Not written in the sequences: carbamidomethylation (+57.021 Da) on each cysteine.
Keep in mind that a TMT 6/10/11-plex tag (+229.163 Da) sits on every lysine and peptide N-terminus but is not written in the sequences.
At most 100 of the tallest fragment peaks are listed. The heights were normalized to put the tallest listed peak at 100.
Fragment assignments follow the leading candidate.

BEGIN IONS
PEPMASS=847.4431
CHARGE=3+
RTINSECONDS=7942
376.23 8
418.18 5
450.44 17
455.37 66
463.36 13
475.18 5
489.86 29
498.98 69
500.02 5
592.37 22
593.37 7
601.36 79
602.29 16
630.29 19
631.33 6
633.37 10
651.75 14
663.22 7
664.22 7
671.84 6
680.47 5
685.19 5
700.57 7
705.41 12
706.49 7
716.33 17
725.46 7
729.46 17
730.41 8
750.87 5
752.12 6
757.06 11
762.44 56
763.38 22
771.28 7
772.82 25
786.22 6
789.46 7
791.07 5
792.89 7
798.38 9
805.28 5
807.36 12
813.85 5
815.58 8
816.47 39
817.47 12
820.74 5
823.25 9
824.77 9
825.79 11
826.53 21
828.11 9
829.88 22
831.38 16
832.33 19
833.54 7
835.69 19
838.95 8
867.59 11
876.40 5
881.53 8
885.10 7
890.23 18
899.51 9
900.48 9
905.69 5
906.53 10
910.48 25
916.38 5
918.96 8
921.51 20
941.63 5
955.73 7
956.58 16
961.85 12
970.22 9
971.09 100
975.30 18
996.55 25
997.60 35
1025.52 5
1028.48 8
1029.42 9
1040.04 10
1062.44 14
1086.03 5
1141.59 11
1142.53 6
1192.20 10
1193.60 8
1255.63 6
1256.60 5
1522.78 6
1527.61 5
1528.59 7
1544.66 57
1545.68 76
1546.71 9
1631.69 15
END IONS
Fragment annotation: y1 +K (376.23) | y2 +S (463.36) | y3 +E (592.37) | y4 +I (705.41) | y5 +G (762.44) | y7 +PH (996.55) | y7 2+ (498.98) | y11 2+ (700.57) | y12 2+ +L (757.06) | y15 2+ +LGE (906.53) | y18 2+ +PDV (1062.44) | b2 +GM (418.18) | b4 +PD (630.29) | b5 +V (729.46) | b8 +LGE (1028.48) | b9 +L (1141.59) | b10 +N (1255.63) | b11 2+ +S (671.84) | b13 +SD (1544.66) | b13 2+ (772.82) | b15 2+ +PH (890.23) | b17 2+ +GI (975.30) | y6 2+ or b7 2+ (450.44) | y6 or b7 (899.51) | y3 isotope (593.37) | b4 isotope (631.33) | b5 isotope (730.41) | y5 isotope (763.38) | b9 isotope (1142.53) | b10 isotope (1256.60)
Peptide: GMPDVLGELNSSDPHGIESK 99%
Calculated monoisotopic mass: 2539.2994 Da | Precursor mass error: +3.2 ppm | Intensity explained: 34% | Backbone bonds with an ion: 13 of 19 | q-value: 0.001 | Protein's organism: Homo sapiens | Measured neutral mass: 2539.307 Da | Stretches of unproven order: G1-M2, P3-D4, L6-E8, S12-D13, P14-H15

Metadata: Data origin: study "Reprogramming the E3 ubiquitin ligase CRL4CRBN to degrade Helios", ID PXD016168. The sample under study is from Homo sapiens. Conditions of this sample: run type: fraction series; strain: Jurkat; material: cells; health: T-cell acute lymphoblastic leukemia cell line; time: 4 hours; tmt channels: vehicle (DMSO) x3, ALV1 1 µM, ALV2 1 µM; fraction: 2. The protein sample was treated with trypsin for digestion. Fragmentation: CID; instrument: Orbitrap Fusion Lumos. Expect fragment mass errors of up to 0.5 m/z.